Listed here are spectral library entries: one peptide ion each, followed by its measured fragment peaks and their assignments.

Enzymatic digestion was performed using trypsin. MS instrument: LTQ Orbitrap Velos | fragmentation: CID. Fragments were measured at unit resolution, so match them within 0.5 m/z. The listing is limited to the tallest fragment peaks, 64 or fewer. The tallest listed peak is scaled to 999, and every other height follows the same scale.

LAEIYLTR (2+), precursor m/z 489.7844
	865.5 (130) (y7)
	831.4 (26)
	830.4 (29)
	804.4 (23) (b7)
	795.4 (93) (y6 iso1)
	794.4 (999) (y6)
	793.5 (31)
	792.5 (61)
	777.4 (34) (y6-NH3)
	776.4 (31)
	759.4 (84)
	758.4 (77)
	703.4 (113) (b6)
	702.4 (20)
	700.4 (30)
	666.3 (49) (y5 iso1)
	665.4 (553) (y5)
	646.4 (32)
	645.4 (54)
	640.9 (36)
	636.4 (24)
	612.5 (51)
	602.3 (25)
	590.3 (128) (b5)
	589.4 (20)
	572.2 (24) (b5-H2O)
	562.3 (36)
	556.1 (25)
	553.3 (60) (y4 iso1)
	552.3 (901) (y4)
	546.4 (23)
	501.4 (51)
	480.8 (280) (parent-H2O 2+)
	480.1 (164)
	478.0 (71)
	477.2 (40)
	475.2 (20)
	474.4 (27)
	473.3 (36)
	472.1 (155)
	471.2 (39)
	467.5 (28)
	461.3 (22)
	458.3 (22)
	438.3 (28)
	433.3 (28)
	428.3 (21) (b4 iso1)
	427.2 (270) (b4)
	402.0 (31)
	401.0 (34)
	399.2 (158) (a4)
	397.7 (84) (y6 2+)
	396.6 (22)
	389.0 (329)
	379.7 (67)
	314.1 (285) (b3)
	277.2 (27)
	276.2 (225) (y2)
	243.1 (33)
	219.1 (29)
	191.0 (23)
	185.1 (241) (b2)
	175.1 (34) (y1)
	157.0 (80) (a2 or y1-H2O)
Estimated confidence: very strong, 99%

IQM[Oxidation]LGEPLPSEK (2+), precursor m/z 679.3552
	1212.5 (33) (b11 iso1)
	1211.6 (48) (b11)
	1117.6 (293) (y10 iso1)
	1116.5 (676) (y10)
	1052.6 (39)
	1045.6 (83)
	1044.4 (109)
	970.5 (148) (y9 iso1)
	969.5 (447) (y9)
	899.5 (190) (b8 iso1)
	898.5 (611) (b8)
	881.6 (77) (b8-NH3)
	880.5 (41) (b8-H2O)
	857.4 (256) (y8 iso1)
	856.4 (778) (y8)
	834.5 (41)
	800.4 (60) (y7 iso1)
	799.4 (177) (y7)
	785.3 (33) (b7)
	781.5 (52) (y7-H2O)
	688.3 (74) (b6)
	671.4 (121)
	670.3 (999)
	667.4 (38)
	662.3 (207)
	661.7 (328)
	660.4 (62) (a6)
	658.1 (54)
	657.1 (54)
	653.4 (53)
	652.5 (86)
	647.5 (255)
	643.3 (35)
	639.5 (36)
	638.6 (56)
	624.3 (111)
	622.9 (239) (y11 2+)
	616.3 (38)
	615.3 (107)
	613.9 (117) (y11-H2O 2+)
	606.4 (34)
	586.9 (33)
	581.4 (60)
	579.6 (31)
	578.7 (40)
	564.4 (41)
	559.3 (129) (b5)
	558.6 (194)
	557.1 (33)
	524.1 (44)
	522.8 (81)
	502.2 (179) (b4)
	484.2 (34) (b4-H2O)
	474.2 (47) (a4)
	461.2 (163) (y4 iso1)
	460.2 (778) (y4)
	447.3 (47)
	442.2 (101) (y4-H2O)
	389.2 (242) (b3)
	372.1 (50) (b3-NH3)
	363.2 (33) (y3)
	261.1 (43)
	242.1 (171) (b2)
	225.1 (50) (b2-NH3)
Estimated confidence: very strong, 99%